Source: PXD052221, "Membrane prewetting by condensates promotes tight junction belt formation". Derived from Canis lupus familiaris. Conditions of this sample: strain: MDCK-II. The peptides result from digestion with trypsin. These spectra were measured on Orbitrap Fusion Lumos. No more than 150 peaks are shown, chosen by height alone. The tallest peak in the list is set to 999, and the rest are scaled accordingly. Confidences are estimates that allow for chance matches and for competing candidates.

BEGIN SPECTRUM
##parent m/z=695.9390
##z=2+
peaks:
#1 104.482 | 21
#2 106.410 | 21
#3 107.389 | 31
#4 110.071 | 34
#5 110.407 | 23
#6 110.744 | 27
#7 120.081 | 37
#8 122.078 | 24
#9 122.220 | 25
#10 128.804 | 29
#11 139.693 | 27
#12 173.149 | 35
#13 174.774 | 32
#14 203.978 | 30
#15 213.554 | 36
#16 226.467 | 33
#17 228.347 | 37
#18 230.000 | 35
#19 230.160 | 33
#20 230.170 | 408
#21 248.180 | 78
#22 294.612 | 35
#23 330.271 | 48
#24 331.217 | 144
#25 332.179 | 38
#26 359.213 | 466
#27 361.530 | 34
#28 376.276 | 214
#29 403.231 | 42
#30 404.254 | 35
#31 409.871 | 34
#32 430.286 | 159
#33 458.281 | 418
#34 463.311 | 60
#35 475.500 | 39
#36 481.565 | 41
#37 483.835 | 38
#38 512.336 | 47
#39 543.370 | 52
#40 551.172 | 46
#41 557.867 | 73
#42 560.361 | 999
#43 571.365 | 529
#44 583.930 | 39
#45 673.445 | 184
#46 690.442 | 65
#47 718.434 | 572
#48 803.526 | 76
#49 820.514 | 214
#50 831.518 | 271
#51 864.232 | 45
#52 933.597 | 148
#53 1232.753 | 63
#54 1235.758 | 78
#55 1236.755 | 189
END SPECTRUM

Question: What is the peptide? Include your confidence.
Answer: (+229.16)-EVIFLPSK(+229.16)
Est. probability: 99%

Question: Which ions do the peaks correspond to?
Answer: imm(F) at 120.081; intact tag at 230.170; a_1 at 331.217; b_1 at 359.213; y_1 at 376.276; a_2 at 430.286; b_2 at 458.281; y_2 at 463.311; a_3 at 543.370; y_3 at 560.361; b_3 at 571.365; y_4 at 673.445; a_4 at 690.442; b_4 at 718.434; a_5 at 803.526; y_5 at 820.514; b_5 at 831.518; y_6 at 933.597